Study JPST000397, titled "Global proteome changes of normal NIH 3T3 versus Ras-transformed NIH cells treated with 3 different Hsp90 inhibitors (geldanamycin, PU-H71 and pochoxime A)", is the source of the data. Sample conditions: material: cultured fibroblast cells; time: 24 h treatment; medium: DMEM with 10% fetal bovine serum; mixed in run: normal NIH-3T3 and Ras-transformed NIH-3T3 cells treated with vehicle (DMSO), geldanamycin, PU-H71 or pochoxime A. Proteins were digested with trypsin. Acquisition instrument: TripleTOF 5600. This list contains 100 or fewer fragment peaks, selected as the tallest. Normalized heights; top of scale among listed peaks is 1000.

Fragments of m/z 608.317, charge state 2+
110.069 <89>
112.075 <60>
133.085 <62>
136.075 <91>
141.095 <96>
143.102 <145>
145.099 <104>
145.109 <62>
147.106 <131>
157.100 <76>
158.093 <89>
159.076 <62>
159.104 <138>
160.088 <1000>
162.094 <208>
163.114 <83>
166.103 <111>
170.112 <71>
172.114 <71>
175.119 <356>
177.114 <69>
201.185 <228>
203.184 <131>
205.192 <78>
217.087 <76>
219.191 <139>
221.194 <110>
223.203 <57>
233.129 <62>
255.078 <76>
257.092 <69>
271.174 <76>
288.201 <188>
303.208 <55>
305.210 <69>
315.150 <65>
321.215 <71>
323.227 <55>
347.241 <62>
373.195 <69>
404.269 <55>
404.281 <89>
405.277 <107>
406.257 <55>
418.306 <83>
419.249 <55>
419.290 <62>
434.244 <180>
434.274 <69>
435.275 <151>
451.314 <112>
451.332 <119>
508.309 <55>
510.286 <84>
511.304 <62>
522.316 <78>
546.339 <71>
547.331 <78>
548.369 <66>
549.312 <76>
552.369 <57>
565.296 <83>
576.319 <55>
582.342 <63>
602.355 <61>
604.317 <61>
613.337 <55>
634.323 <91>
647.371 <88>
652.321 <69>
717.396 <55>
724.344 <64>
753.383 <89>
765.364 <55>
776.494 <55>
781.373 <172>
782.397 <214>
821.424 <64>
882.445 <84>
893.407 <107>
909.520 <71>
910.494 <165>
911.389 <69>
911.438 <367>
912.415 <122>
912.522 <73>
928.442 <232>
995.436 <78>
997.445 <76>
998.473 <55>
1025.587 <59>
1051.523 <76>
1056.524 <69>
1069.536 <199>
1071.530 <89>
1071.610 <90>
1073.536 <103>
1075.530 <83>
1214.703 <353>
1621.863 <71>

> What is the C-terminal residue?
R (arginine).

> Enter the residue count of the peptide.
7 residues in total.

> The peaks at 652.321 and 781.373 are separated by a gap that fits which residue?
It works out to 129.052, which fits glutamate (E) (residue mass 129.043).

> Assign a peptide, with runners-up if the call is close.
(itraq8)-EMSEFIR - almost certain, 99%

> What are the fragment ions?
y1 at 175.119, b5 at 928.442, y6 at 782.397, y2 at 288.201, b4 at 781.373, y3 at 435.275, b3-H2O at 634.323, y1-NH3 at 158.093, b2 at 565.296, y2-NH3 at 271.174, b3 at 652.321, a1 at 406.257, y6-NH3 at 765.364

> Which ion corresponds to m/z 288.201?
m/z: 288.201 | Ion: y2 | Description: the last 2 residues (IR), charge 1+

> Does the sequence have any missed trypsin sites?
Missed cleavages: none.

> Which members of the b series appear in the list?
b2, b3, b4 and b5.